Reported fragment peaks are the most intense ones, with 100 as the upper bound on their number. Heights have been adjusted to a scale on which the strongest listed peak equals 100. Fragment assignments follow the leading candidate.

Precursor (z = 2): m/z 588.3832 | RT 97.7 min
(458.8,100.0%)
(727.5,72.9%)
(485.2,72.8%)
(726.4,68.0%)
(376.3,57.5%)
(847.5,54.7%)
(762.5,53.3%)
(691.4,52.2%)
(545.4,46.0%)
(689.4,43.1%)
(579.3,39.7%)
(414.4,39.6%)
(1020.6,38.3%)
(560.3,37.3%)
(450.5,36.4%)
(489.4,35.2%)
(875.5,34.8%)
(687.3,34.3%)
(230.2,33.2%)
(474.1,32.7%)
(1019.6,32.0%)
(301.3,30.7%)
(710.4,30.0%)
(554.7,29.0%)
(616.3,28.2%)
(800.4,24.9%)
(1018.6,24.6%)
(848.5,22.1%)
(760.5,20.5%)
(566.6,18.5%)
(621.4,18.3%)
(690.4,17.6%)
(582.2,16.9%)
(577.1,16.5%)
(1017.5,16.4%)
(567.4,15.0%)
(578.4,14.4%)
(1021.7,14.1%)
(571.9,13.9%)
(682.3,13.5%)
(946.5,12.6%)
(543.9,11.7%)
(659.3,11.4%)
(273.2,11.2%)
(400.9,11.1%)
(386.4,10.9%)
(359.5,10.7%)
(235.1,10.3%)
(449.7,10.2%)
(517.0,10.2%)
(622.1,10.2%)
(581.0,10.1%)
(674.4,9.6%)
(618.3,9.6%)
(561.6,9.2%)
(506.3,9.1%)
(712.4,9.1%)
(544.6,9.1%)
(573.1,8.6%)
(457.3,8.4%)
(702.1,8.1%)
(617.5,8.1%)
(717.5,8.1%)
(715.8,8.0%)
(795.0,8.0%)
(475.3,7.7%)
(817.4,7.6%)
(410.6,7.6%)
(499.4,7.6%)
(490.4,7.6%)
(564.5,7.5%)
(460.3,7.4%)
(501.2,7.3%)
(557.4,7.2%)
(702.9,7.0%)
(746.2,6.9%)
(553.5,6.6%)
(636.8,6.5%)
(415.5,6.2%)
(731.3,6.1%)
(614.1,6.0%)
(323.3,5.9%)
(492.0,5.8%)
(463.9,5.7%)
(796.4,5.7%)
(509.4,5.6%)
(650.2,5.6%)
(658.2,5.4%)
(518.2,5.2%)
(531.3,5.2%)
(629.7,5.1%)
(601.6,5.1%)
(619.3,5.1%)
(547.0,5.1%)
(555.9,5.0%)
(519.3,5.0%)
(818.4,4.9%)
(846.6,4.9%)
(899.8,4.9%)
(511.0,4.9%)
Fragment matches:
- y1, 376.3
- y2, 489.4
- y3, 560.3
- y4, 691.4
- y5, 762.5
- y6, 875.5
- b1, 301.3
- b2, 414.4
- b3, 485.2
- b4, 616.3
- b5, 687.3
- b6, 800.4
- y4-NH3, 674.4
- a1, 273.2
- a3, 457.3
- a5, 659.3
- prec-H2O^2, 579.3
- b2+i, 415.5
- y2+i, 490.4
Best hit: [TMT6plex]-ALAMALK[TMT6plex] (0.99)
Modifications: a TMT 6/10/11-plex tag on the N-terminus and a TMT 6/10/11-plex tag on K7
Chemical formula: C48[13C]8H100N10[15N]2O12S
Calculated mass: 1174.7513 Da
Precursor error: +0.4 ppm
Intensity explained: 32%
Bond coverage: 6 of 6
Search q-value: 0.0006
Taxon: Paratrimastix pyriformis
Observed mass: 1174.752 Da
Order taken from the database: none

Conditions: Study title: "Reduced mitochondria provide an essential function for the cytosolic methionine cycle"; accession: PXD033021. Biological source: Paratrimastix pyriformis. Recorded for this sample: material: cells; tmt channels: differential centrifugation subcellular fractions (LOPIT). The proteins underwent trypsin digestion. Fragmentation by CID; spectra measured on Orbitrap Fusion. The fragment scans are low resolution (about ±0.5 m/z).